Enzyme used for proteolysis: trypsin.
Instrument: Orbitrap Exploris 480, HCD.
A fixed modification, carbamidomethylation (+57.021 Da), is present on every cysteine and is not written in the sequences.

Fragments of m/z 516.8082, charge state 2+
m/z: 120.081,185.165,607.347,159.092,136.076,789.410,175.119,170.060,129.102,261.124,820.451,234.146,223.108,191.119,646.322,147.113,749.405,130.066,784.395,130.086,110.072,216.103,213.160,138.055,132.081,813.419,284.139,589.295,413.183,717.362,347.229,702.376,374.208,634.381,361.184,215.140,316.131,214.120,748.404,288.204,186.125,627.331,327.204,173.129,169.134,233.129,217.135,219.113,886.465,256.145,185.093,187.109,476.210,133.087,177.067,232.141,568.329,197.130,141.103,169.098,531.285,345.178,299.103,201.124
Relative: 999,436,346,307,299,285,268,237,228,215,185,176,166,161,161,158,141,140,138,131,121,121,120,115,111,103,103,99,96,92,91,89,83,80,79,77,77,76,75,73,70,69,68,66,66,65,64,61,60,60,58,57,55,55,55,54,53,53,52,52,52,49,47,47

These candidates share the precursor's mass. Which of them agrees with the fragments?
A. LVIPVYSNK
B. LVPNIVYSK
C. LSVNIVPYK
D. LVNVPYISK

The peptide is LVNVPYISK (D). b and y ions with a match: 3 for A, 4 for B, 2 for C and 7 for D.

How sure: secure
Assigned peaks: y1-H2O 129.10; y1-NH3 130.09; immonium Y 136.08; y1 147.11; a2 185.17; b2 213.16; y2 234.15; b3 327.20; y3 347.23; PYI internal 374.21; y5 607.35; y7 820.45